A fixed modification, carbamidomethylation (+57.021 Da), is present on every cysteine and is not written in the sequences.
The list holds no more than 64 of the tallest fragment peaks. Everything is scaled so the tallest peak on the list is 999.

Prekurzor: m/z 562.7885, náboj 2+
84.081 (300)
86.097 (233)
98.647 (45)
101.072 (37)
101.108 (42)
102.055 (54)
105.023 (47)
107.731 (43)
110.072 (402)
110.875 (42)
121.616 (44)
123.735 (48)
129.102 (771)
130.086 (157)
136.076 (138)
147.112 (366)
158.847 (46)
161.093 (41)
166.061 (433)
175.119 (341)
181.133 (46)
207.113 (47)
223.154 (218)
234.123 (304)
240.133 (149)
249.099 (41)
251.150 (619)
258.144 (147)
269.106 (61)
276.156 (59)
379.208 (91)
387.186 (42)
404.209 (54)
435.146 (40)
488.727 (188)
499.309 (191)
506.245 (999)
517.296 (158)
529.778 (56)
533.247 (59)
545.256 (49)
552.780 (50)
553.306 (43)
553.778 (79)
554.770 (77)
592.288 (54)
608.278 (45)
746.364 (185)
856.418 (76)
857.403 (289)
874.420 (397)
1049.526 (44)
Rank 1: IHQNDIQEK, very high, 99%
Formula: C47H77N15O17; Calculated monoisotopic mass: 1123.5622 Da; Error: +0.2 ppm; Intensity explained: 68%; Backbone bonds with an ion: 7 of 8; Residues the ladder does not order: N4-D5
Peak identities: 84.081 imm K-NH3 | 86.097 imm L/I | 101.072 imm Q | 101.108 imm K | 102.055 imm E | 110.072 imm H | 129.102 y1-H2O | 130.086 y1-NH3 | 147.112 y1 | 223.154 a2 | 251.150 b2 | 258.144 y2-H2O | 276.156 y2 | 379.208 b3 | 387.186 y3-NH3 | 404.209 y3 | 506.245 y8++ | 517.296 y4 | 553.778 prec-H2O++ | 608.278 b5 | 746.364 y6 | 856.418 y7-H2O | 857.403 y7-NH3 | 874.420 y7

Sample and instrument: The sample was digested using trypsin.